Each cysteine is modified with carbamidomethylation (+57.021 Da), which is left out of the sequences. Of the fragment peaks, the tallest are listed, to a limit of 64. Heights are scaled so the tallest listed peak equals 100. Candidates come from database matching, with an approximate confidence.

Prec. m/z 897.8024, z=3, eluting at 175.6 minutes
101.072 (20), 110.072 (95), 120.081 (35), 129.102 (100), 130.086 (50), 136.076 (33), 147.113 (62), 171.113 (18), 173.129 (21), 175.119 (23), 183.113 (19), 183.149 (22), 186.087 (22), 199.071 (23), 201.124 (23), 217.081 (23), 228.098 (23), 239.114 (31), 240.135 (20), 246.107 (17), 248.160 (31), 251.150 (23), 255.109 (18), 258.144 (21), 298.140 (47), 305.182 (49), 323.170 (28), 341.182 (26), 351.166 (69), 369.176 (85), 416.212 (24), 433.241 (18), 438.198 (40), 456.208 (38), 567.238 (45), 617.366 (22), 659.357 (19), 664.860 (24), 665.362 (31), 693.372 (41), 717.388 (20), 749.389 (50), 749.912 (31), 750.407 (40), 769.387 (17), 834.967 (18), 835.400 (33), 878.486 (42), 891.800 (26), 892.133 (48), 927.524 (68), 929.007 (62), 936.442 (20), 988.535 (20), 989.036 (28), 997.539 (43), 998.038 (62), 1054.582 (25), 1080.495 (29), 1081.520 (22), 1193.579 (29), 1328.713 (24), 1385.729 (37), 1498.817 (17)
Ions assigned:
- 147.11: y1
- 248.16: y2
- 305.18: y3
- 433.24: y4
- 617.37: y6
- 1328.71: y12
- 664.86: y12++
- 1385.73: y13
- 693.37: y13++
- 1498.82: y14
- 749.91: y14++
- 834.97: y16++
- 878.49: y17++
- 929.01: y18++
- 997.54: y19++
- 298.14: b3
- 369.18: b4
- 456.21: b5
- 835.40: b8
- 936.44: b9
- 1080.50: b11
- 1193.58: b12
- 129.10: y1-H2O
- 130.09: y1-NH3
- 416.21: y4-NH3
- 988.54: y19-H2O++
- 351.17: b4-H2O
- 438.20: b5-H2O
- 567.24: b6-H2O
- 183.11: a2
- 341.18: a4
- 891.80: p-H2O+++
- 892.13: p-NH3+++
- 171.11: internal-GI
- 186.09: internal-QG
- 199.07: internal-SE-H2O
- 217.08: internal-SE
- 228.10: internal-SAS-H2O
- 239.11: internal-HT
- 240.14: internal-VSA-H2O
- 246.11: internal-SAS
- 251.15: internal-LH
- 258.14: internal-VSA
- 101.07: imm. Q
- 110.07: imm. H
- 665.36: y12++ 13C
- 989.04: y19-H2O++ 13C
- 998.04: y19++ 13C
Proposed peptide: (-17.03)-QVSASELHTSGILGPETLRDLAQGTK
Match probability: 99%
Elemental formula: C115H191N33O41
Theoretical neutral mass: 2690.3875 Da
Precursor error: -0.8 ppm
Cleavages seen: 16 of 25
Protein: Epiplakin (EPPK1, P58107)
Protein's organism: Homo sapiens
Observed mass: 2690.385 Da
Order not fixed by the main ion series: Q1-S3, E6-L7, P15-D20, L21-A22

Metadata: Species of origin: Homo sapiens. Sample conditions: strain: ZR-75-1; material: cultured breast cancer cells; health: breast carcinoma cell line; method: label-free LC-MS/MS, Q Exactive. Cleaved with trypsin. Acquired with HCD fragmentation.